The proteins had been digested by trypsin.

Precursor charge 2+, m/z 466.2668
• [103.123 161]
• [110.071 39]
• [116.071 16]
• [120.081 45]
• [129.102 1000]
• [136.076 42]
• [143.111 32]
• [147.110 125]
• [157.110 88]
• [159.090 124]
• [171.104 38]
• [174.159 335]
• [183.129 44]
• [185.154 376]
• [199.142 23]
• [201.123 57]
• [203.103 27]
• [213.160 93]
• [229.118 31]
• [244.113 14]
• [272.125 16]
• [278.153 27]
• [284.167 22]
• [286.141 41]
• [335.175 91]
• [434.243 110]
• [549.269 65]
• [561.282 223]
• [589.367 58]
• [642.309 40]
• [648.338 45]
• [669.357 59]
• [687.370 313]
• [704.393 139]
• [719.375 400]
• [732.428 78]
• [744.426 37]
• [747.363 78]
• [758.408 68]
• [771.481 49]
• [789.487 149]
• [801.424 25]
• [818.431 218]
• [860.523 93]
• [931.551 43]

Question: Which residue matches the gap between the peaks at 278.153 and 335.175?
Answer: The distance between the peaks is 57.022, which fits the residue mass of glycine (G), 57.021.

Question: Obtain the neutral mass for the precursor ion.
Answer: M = (m/z − 1.00728) × 2 = 930.519 Da.

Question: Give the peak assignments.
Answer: 278.153 -> y2 +MK, 335.175 -> y3 +G, 434.243 -> y4 +V, 549.269 -> y5 +D, 648.338 -> y6 +V, 719.375 -> y7 +A, 213.160 -> b2 +IV, 129.102 -> y1-H2O, 801.424 -> y8-NH3, 272.125 -> internal-DVG, 286.141 -> internal-AVD

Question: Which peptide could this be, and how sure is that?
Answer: IVAVDVGMK
Match confidence: very high